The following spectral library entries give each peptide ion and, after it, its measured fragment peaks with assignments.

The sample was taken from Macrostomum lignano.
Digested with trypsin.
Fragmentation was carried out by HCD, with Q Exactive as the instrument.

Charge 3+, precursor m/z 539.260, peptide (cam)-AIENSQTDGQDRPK
101.071 ... 73.29 = a1
102.055 ... 11.68 = immonium E
105.066 ... 2.56
110.072 ... 29.22
115.087 ... 4.27
129.066 ... 2.38 = b1
129.102 ... 24.10 = y1-H2O
130.086 ... 5.41 = y1-NH3
136.076 ... 6.41
141.102 ... 5.21
141.138 ... 7.06
143.118 ... 6.99
147.113 ... 6.30 = y1
156.077 ... 4.64
157.133 ... 20.29
160.043 ... 8.58
167.055 ... 5.96
167.092 ... 4.52
169.133 ... 35.18
175.119 ... 10.47
178.053 ... 40.99
181.061 ... 6.21
197.128 ... 8.91
199.071 ... 7.09
202.082 ... 4.31 = internal NS
210.025 ... 9.27
214.155 ... 100.00 = a2
215.139 ... 4.75
216.098 ... 14.70 = internal SQ
226.082 ... 9.58 = internal EN-H2O
226.155 ... 4.64 = y2-H2O
237.123 ... 6.70
242.150 ... 15.32 = b2
244.092 ... 9.56 = internal EN
244.165 ... 10.27 = y2
299.062 ... 9.22
300.062 ... 10.93
301.058 ... 15.54
312.130 ... 5.40 = internal NSQ-H2O
313.113 ... 12.40 = internal ENS-H2O
330.140 ... 5.55 = internal NSQ
331.124 ... 4.50 = internal ENS
400.266 ... 14.40 = y3
418.036 ... 8.14
457.216 ... 4.27 = internal GQDR
515.293 ... 4.39 = y4
516.767 ... 5.87
566.272 ... 6.74 = y10²⁺
572.269 ... 4.35 = b5
670.299 ... 5.33
678.809 ... 10.86 = y12-H2O²⁺
679.305 ... 11.82 = y12-NH3²⁺
683.345 ... 5.00 = y6-NH3
687.815 ... 15.80 = y12²⁺
700.372 ... 27.32 = y6
744.356 ... 4.78 = y13²⁺
748.374 ... 4.33
788.350 ... 4.32
815.401 ... 16.85 = y7
916.447 ... 22.51 = y8
Match confidence: 0.85